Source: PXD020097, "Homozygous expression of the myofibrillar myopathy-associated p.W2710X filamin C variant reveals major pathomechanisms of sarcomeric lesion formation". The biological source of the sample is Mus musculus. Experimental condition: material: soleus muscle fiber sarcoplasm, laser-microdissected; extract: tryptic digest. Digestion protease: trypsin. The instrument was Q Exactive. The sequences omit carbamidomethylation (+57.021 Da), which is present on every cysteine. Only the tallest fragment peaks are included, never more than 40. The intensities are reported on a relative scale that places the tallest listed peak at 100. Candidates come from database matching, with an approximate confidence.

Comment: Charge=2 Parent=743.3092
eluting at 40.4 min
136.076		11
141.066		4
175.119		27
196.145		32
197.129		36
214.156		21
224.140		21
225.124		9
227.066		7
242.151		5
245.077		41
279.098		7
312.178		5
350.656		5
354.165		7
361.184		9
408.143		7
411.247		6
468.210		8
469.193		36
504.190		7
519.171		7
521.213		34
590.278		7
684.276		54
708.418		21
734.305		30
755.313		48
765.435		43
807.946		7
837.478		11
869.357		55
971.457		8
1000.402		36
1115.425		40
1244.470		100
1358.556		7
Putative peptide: QLEDMNAYCGER
Probability: 0.99
Modified residues: only the fixed ones
Intensity explained: 74%
Bonds covered: 9 of 11
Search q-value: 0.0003
Source protein: Myosin-binding protein C, slow-type (Mybpc1, A0A571BEN1)
Residues: 334-345
Organism: Mus musculus
Measured neutral mass: 1484.604 Da
Assignments: 1244.470 y10, 869.357 y7, 684.276 y5, 755.313 y6, 245.077 int(ED), 1115.425 y9, 1000.402 y8, 469.193 b4-NH3, 521.213 y4, 734.305 parent-H2O(2+), 175.119 y1, 214.156 a2, 224.140 b2-H2O, 136.076 immonium Y, 225.124 b2-NH3, 361.184 y3, 468.210 b4-H2O, 227.066 int(ED-H2O), 504.190 y4-NH3, 354.165 b3-NH3, 242.151 b2